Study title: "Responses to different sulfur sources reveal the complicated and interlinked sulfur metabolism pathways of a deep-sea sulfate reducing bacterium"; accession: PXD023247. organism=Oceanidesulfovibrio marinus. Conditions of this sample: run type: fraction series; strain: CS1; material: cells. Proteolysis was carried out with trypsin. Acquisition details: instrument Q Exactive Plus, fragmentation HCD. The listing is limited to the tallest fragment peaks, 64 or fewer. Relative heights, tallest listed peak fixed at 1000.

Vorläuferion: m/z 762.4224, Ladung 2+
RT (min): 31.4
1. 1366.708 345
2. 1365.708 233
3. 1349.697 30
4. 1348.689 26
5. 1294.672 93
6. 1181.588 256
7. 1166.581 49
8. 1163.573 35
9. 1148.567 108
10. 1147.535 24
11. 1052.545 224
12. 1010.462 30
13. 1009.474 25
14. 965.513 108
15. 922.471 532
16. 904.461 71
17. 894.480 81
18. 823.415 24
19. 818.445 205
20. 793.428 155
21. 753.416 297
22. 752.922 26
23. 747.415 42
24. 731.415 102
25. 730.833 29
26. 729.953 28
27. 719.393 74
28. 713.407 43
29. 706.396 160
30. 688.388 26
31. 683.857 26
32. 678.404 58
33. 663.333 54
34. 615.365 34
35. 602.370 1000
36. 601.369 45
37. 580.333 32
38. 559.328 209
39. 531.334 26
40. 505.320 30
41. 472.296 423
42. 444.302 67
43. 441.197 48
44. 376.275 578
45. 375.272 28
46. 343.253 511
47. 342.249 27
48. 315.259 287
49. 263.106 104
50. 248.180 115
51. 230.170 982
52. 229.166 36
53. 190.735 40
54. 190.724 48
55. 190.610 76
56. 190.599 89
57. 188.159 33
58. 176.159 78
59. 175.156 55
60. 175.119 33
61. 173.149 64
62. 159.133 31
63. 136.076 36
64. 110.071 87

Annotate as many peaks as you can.
376.275: y1 +K[+229.1629] | 505.320: y2 +E | 602.370: y3 +P | 731.415: y4 +E | 818.445: y5 +S | 965.513: y6 +F | 1052.545: y7 +S | 1181.588: y8 +E | 343.253: b1 +[+229.1629]-I | 472.296: b2 +E | 559.328: b3 +S | 706.396: b4 +F | 793.428: b5 +S | 922.471: b6 +E | 1148.567: b8 +PE | 713.407: y4-H2O | 1163.573: y8-H2O | 688.388: b4-H2O | 904.461: b6-H2O | 315.259: a1 | 444.302: a2 | 531.334: a3 | 678.404: a4 | 894.480: a6 | 753.416: p-H2O++ | 230.170: intact tag

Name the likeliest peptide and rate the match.
[+229.1629]-IESFSEPEK[+229.1629] (very strong)

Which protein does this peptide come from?
Flavodoxin family protein (E8L03_11345, A0ABX6NFV2), residues 184 to 192 (other genes whose proteins hold it: 1).

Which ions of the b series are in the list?
b1, b2, b3, b4, b5, b6 and b8.

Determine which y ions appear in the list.
y1, y2, y3, y4, y5, y6, y7 and y8.